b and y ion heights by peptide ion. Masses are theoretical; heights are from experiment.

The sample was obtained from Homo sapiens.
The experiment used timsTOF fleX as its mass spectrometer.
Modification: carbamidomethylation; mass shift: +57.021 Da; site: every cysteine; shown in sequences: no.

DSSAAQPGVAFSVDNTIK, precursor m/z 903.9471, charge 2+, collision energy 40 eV
432.173 : 100 b5
657.284 : 26 b7
813.374 : 46 b9
884.411 : 66 b10
923.483 : 37 y8
994.520 : 80 y9
1093.589 : 53 y10
1247.663 : 93 y12

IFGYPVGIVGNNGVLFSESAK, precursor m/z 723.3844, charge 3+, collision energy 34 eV
521.257 : 100 y5
746.394 : 50 y15++
781.409 : 61 y7
844.454 : 71 y17++
847.471 : 39 b8
880.477 : 18 y8
937.499 : 79 y9
946.540 : 39 b9
1003.561 : 70 b10
1028.031 : 33 y20++
1051.542 : 71 y10
1117.604 : 45 b11

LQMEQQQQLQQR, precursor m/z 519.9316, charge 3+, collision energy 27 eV
800.437 : 50 y6
886.409 : 40 b7
928.496 : 100 y7
1014.467 : 29 b8
1056.554 : 46 y8

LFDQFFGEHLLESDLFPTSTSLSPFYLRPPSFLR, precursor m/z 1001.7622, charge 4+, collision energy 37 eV
890.991 : 71 y15++
896.433 : 6 b15++
969.967 : 54 b16++
984.446 : 40 b8
985.031 : 16 y17++
1018.494 : 55 b17++
1033.557 : 100 y18++
1069.017 : 26 b18++
1107.091 : 26 y19++
1112.533 : 26 b19++
1510.798 : 14 y26++

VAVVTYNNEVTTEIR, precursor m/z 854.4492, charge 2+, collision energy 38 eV
847.452 : 77 y7
861.446 : 49 b8
961.495 : 72 y8
990.489 : 64 b9
1075.538 : 49 y9
1089.557 : 100 b10
1190.605 : 89 b11
1238.601 : 47 y10
1339.649 : 23 y11

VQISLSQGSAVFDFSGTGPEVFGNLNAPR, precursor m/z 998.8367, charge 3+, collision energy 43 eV
888.469 : 68 y8
889.429 : 89 y17++
900.479 : 81 b9
962.963 : 100 y18++
971.516 : 51 b10
987.537 : 47 y9
1070.584 : 57 b11
1091.532 : 71 y21++
1213.632 : 63 y11